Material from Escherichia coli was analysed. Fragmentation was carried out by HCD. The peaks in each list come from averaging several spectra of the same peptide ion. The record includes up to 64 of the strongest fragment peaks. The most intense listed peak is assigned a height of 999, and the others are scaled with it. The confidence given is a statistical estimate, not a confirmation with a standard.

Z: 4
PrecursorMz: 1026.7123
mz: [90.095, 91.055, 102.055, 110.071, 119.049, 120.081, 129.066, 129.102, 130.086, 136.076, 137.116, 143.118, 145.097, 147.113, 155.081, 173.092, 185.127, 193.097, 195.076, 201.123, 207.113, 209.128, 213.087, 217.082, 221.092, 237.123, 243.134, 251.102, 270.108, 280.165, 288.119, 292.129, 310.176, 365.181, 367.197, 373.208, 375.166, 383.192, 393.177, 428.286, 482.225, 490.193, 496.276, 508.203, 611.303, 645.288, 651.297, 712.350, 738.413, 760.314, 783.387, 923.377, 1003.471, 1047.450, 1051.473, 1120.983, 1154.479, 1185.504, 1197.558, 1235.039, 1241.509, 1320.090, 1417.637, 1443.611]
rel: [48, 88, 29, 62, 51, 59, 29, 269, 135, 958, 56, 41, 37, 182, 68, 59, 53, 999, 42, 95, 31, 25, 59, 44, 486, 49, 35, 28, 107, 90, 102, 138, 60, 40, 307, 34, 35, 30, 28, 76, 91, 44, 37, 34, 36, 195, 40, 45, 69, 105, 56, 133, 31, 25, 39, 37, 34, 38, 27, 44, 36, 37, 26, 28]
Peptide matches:
- GYATDIEMIGIEDGIVEFHRNNETTSC[Carbamidomethyl]KYDYDGYK [very likely, 90%]
Modifications: carbamidomethylation on C27; Molecular formula: C178H263N45O63S2; Calculated monoisotopic mass: 4102.8201 Da; Share of listed intensity explained: 76%; Cleavages seen: 13 of 34
Marked peaks:
imm E: 102.055
imm H: 110.071
imm F: 120.081
y1-H2O: 129.102
y1-NH3: 130.086
imm Y: 136.076
int AT-CO: 145.097
y1: 147.113
int AT-H2O: 155.081
int AT: 173.092
a2: 193.097
int TD: 217.082
b2: 221.092
int IE: 243.134
int ATD-H2O: 270.108
int ATD: 288.119
b3: 292.129
y2: 310.176
a4: 365.181
y3: 367.197
b4-H2O: 375.166
b4: 393.177
y4: 482.225
b5-H2O: 490.193
b5: 508.203
y5: 645.288
y6: 760.314
y7: 923.377
b10: 1051.473
y21++: 1320.090